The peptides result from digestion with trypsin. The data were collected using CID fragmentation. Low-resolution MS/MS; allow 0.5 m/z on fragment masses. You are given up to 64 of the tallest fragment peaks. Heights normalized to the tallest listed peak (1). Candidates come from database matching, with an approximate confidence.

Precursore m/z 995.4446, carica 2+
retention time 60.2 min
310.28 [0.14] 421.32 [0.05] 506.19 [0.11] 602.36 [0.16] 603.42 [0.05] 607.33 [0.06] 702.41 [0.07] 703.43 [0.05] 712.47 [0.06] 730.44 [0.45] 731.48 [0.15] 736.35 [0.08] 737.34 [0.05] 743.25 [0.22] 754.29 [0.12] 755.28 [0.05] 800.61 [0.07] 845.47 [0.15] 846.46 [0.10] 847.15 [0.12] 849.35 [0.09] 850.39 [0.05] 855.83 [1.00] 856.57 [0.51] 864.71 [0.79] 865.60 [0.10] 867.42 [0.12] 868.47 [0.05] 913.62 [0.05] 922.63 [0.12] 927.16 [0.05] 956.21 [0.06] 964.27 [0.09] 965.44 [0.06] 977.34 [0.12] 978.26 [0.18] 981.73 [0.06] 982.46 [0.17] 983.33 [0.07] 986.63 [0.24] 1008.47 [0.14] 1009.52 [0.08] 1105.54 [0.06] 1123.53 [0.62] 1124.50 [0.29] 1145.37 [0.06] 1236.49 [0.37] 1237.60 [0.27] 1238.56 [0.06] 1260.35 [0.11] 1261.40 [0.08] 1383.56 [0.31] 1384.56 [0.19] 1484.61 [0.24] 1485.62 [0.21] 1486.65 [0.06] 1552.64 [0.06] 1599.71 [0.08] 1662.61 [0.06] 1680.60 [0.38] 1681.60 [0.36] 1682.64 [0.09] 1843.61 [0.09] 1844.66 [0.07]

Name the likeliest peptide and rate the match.
FDQDTFIDYDKYEYK
Posterior probability: 99%
Other contenders: none in contention

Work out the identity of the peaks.
864.71: y13++, 1123.53: y8, 730.44: y5, 1680.60: b13, 1236.49: y9, 1681.60: b13 isotope, 1383.56: y10, 1124.50: y8 isotope, 1237.60: y9 isotope, 1484.61: y11, 986.63: prec-H2O++, 1485.62: y11 isotope, 1384.56: y10 isotope, 982.46: b8, 602.36: y4, 731.48: y5 isotope, 845.47: y6, 310.28: y2, 1008.47: y7, 867.42: b7, 754.29: b6, 506.19: b4, 846.46: y6 isotope, 849.35: b7-H2O, 736.35: b6-H2O, 1009.52: y7 isotope, 1599.71: y12, 800.61: y12++, 983.33: b8 isotope, 712.47: y5-H2O, 1145.37: b9, 1105.54: y8-H2O, 1662.61: b13-H2O, 607.33: b5, 603.42: y4 isotope, 868.47: b7 isotope, 755.28: b6 isotope, 421.32: y3-H2O

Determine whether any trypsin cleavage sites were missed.
1, after K11.